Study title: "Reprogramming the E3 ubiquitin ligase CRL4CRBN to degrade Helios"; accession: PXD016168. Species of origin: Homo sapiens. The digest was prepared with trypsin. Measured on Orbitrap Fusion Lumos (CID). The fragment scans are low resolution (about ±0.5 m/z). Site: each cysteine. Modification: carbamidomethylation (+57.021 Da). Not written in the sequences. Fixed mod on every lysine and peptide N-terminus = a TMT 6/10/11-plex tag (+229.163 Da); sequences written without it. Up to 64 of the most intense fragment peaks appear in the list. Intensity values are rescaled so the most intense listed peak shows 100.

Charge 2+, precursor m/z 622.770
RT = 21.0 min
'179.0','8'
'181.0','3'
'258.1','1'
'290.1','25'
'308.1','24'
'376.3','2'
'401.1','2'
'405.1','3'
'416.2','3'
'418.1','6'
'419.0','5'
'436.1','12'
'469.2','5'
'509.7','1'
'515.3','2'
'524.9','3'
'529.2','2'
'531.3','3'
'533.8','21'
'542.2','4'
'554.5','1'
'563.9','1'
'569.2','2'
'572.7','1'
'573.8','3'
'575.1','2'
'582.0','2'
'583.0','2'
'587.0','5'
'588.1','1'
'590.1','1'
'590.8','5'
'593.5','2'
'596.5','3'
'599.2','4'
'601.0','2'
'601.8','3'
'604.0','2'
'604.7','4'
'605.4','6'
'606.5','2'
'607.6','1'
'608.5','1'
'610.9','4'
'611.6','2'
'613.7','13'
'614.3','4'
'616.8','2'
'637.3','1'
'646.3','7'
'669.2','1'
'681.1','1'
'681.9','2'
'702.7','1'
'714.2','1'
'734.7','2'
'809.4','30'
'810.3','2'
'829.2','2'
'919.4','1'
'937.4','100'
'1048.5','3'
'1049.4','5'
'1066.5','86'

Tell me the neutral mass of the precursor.
1243.525 Da. Working: subtract the proton mass 1.00728 from the m/z, then multiply by 2.

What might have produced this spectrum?
SVDDYQEC
Probability: 99%

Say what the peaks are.
179.0,y1
290.1,y2-H2O
308.1,y2
416.2,b2
418.1,y3-H2O
436.1,y3
531.3,b3
599.2,y4
613.7,p-H2O^2+
646.3,b4
809.4,b5
810.3,b5 iso1
937.4,b6
1048.5,b7-H2O
1049.4,b7-NH3
1066.5,b7

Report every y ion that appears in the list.
y1, y2, y3 and y4.

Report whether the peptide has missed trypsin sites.
No site was missed.

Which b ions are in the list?
b2, b3, b4, b5, b6 and b7.

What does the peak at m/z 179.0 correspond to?
At m/z 179.0: y1, corresponding to the last residue (C), charge 1+.